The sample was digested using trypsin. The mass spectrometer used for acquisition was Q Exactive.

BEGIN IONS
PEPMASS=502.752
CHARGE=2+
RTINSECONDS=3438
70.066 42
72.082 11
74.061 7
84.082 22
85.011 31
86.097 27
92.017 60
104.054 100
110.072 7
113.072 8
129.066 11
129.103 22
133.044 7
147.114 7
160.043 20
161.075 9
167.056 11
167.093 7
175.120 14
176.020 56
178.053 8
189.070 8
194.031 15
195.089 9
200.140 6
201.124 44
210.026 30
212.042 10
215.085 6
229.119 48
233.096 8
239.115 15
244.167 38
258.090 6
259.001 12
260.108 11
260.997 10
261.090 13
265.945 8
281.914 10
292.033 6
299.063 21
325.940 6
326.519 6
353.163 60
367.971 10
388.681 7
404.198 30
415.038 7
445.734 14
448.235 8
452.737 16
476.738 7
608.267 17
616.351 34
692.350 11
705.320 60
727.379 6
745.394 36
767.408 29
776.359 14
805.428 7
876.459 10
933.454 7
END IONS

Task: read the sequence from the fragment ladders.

In neutral form, the 2+ precursor at m/z 502.752 has a mass of 1003.489 Da.

Here is the y series, read from the C-terminus and starting from water plus a proton (19.018):
y1 147.114: +128.096 = K
y2 244.167: +97.053 = P
y3 404.198: +160.031 = C(+57.02)
y5 616.351: +212.153 = possibly L/I + V
y6 745.394: +129.043 = E
y8 933.454: +188.060 = possibly G + M, or S + T
From the last y ion to the whole peptide (MH+): 71.04 = A

The b ions, taken from the N-terminus, build up from a proton (1.007):
b? 129.066: +128.059 = possibly Q, or A + G
b? 260.108: +131.042 = M

Joining the ladders at b 129.066 and y 933.454: 57.02 = G

From these steps alone: AGME<212.153>C(cam)PK.

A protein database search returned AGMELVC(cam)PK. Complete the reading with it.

The gap of 212.153 is LV, calculated 212.152.
Calculated mass 1003.483 Da; observed 1003.489 Da.

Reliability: 0.90
Peaks accounted for:
* 147.114 = y_1
* 244.167 = y_2
* 404.198 = y_3
* 616.351 = y_5
* 745.394 = y_6
* 933.454 = y_8
* 129.066 = b_2
* 260.108 = b_3
* 129.103 = y_1-H2O
* 727.379 = y_6-H2O
* 70.066 = imm(P)
* 72.082 = imm(V)
* 84.082 = imm(K-NH3)
* 86.097 = imm(L/I)
* 104.054 = imm(M)
* 133.044 = imm(C(cam))